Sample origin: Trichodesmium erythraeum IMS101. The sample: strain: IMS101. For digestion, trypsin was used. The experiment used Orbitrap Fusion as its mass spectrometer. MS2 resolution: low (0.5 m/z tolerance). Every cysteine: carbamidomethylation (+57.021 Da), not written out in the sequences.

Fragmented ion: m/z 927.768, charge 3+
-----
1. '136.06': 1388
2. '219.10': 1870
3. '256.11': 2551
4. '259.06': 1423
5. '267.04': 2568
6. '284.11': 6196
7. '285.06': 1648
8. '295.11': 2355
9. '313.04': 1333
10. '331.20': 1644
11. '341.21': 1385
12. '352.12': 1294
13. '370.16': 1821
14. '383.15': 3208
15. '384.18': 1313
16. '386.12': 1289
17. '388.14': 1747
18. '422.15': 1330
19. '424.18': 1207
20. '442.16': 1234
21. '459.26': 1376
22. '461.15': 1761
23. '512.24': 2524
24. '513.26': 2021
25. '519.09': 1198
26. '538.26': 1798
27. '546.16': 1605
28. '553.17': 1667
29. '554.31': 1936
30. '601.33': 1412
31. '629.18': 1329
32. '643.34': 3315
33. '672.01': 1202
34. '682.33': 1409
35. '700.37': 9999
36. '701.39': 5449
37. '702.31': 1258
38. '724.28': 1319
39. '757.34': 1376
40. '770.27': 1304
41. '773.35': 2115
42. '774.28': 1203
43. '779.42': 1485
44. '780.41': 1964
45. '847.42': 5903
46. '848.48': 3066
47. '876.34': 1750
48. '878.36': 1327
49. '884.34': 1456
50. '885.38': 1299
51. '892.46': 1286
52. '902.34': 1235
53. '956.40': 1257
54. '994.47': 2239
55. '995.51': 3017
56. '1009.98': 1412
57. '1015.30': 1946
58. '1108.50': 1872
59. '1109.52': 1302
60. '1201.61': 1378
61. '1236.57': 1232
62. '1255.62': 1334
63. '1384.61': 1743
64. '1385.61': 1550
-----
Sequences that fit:
#1 YMEEEYGIPWVEFNFFGPSQIAK 99%
Mods: none | Theoretical neutral mass: 2780.2832 Da | Share of listed intensity explained: 45% | Protein: Nitrogenase protein alpha chain (nifD, O84929) | Residues: 287-309 | Precursor neutral mass: 2780.282 Da
Peaks accounted for: {"Y immonium": 136.06, "a2": 267.04, "b2": 295.11, "y3": 331.20, "b3 or y8²⁺": 424.18, "y4": 459.26, "y5": 546.16, "b4": 553.17, "y6": 643.34, "y7-H2O or b5": 682.33, "y7": 700.37, "y7 isotope": 701.39, "y8": 847.42, "y8 isotope": 848.48, "b7-H2O or y15²⁺": 884.34, "b7": 902.34, "y9": 994.47, "b8": 1015.30, "y10": 1108.50, "y10 isotope": 1109.52, "y11": 1255.62, "y12": 1384.61, "y12 isotope": 1385.61}